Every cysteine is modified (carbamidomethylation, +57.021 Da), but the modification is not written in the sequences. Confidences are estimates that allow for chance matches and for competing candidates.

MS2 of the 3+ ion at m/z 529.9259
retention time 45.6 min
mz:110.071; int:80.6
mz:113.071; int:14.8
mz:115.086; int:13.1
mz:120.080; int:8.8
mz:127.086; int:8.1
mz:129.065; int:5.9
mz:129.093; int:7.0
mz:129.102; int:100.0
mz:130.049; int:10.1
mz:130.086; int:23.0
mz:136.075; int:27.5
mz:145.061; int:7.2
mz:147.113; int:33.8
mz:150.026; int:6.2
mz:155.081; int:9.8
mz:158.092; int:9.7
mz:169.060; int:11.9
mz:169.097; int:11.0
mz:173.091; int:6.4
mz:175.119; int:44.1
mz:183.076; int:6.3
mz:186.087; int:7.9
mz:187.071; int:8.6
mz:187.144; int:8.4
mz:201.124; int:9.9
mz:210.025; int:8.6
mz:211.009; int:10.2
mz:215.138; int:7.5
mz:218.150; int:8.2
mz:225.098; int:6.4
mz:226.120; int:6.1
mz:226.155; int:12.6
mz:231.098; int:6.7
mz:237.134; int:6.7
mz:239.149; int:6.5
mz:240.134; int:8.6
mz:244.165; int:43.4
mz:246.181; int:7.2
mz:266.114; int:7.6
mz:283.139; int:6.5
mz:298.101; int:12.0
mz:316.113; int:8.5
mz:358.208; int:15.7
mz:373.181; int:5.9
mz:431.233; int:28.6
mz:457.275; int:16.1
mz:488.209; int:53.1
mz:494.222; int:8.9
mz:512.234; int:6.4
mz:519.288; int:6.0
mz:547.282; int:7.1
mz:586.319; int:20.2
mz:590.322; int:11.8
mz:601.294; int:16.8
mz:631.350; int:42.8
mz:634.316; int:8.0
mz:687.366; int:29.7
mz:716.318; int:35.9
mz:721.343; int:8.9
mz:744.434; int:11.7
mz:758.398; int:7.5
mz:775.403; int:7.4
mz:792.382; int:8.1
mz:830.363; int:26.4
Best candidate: RSEDLDNATEVNPK - near certain, 99%
Theoretical neutral mass: 1586.7536 Da; Matched intensity: 42%; Bond coverage: 11 of 13; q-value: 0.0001; Protein: Sciellin (SCEL, O95171); Residues: 346-359; Order taken from the database: R1-E3
Labelled peaks: 129.102: y1-H2O, 488.209: b4, 244.165: y2, 716.318: b6, 147.113: y1, 687.366: y6, 830.363: b7, 130.086: y1-NH3, 586.319: y5, 601.294: b5, 457.275: y4, 358.208: y3, 226.155: y2-H2O, 758.398: y7, 373.181: b3

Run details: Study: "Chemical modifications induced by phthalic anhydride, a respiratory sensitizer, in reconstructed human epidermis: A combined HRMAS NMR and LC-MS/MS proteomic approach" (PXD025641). Taxon: Homo sapiens. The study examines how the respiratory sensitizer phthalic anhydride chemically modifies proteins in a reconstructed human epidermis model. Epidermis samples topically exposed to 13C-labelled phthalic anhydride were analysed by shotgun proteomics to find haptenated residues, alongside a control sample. The proteins were cleaved with trypsin. Spectra from Q Exactive HF.